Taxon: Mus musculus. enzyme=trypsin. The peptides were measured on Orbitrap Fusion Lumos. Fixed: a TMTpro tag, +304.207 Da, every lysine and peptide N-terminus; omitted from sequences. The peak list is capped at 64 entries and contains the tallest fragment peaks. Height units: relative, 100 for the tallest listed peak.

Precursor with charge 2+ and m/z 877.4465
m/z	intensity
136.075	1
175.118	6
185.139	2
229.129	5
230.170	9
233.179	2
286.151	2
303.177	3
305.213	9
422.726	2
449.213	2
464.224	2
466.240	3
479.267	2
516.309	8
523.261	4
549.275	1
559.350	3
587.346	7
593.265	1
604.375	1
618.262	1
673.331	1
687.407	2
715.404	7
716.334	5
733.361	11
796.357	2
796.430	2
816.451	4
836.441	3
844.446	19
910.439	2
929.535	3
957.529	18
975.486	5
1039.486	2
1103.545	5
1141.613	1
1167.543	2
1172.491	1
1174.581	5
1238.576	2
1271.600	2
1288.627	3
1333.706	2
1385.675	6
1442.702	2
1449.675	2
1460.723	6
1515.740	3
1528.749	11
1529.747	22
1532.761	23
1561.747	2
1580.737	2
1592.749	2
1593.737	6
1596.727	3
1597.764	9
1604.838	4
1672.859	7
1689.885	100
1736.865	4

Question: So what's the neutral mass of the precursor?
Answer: The m/z less the proton mass (1.00728), all multiplied by 2, is 1752.878 Da.

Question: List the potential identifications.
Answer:
  PNAQELPSM[Oxidation]YQR (95%)

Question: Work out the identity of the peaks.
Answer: 175.118 is y1, 303.177 is y2, 466.240 is y3, 910.439 is y7, 1039.486 is y8, 1167.543 is y9, 1238.576 is y10, 516.309 is b2, 587.346 is b3, 715.404 is b4, 844.446 is b5, 957.529 is b6, 1141.613 is b8, 286.151 is y2-NH3, 449.213 is y3-NH3, 549.275 is y4-CH4SO, 733.361 is y6-CH4SO, 975.486 is y8-CH4SO, 1103.545 is y9-CH4SO, 1174.581 is y10-CH4SO, 1288.627 is y11-CH4SO, 1561.747 is b11-H2O, 559.350 is a3, 687.407 is a4, 816.451 is a5, 929.535 is a6, 136.075 is immonium Y, 305.213 is cleaved tag

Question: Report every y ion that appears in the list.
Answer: y1, y2, y3, y7, y8, y9 and y10.

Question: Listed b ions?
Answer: b2, b3, b4, b5, b6 and b8.

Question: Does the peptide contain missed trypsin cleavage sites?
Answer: No, none.